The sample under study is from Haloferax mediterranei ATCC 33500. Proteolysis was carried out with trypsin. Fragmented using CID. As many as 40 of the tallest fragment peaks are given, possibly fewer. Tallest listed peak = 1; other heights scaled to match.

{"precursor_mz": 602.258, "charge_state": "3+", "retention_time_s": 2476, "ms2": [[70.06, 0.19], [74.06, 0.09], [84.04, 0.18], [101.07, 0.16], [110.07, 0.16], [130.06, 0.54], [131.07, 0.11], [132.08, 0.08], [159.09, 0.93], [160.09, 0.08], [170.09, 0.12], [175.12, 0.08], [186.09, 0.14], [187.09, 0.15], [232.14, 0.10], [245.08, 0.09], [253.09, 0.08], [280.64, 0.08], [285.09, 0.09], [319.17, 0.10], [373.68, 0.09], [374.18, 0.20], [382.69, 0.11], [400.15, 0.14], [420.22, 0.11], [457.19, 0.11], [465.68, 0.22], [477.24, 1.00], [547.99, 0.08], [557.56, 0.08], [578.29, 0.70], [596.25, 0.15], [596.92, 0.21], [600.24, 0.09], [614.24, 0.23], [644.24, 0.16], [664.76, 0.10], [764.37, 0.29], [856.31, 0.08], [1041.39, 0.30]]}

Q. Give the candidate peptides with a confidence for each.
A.
1) DEFHDPDGQWTGTSGR (0.99)

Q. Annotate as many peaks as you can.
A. 175.12 is y1 +R, 232.14 is y2 +G, 319.17 is y3 +S, 160.09 is y3(2+), 420.22 is y4 +T, 477.24 is y5 +G, 578.29 is y6 +T, 764.37 is y7 +W, 382.69 is y7(2+), 245.08 is b2 +DE, 644.24 is b5 +FHD, 856.31 is b7 +PD, 1041.39 is b9 +GQ, 614.24 is b10(2+) +W, 664.76 is b11(2+) +T, 280.64 is y6-H2O(2+), 373.68 is y7-H2O(2+), 374.18 is y7-NH3(2+), 596.25 is precursor-H2O(3+), 186.09 is int(GQ), 70.06 is immonium P, 74.06 is immonium T, 101.07 is immonium Q, 110.07 is immonium H, 159.09 is immonium W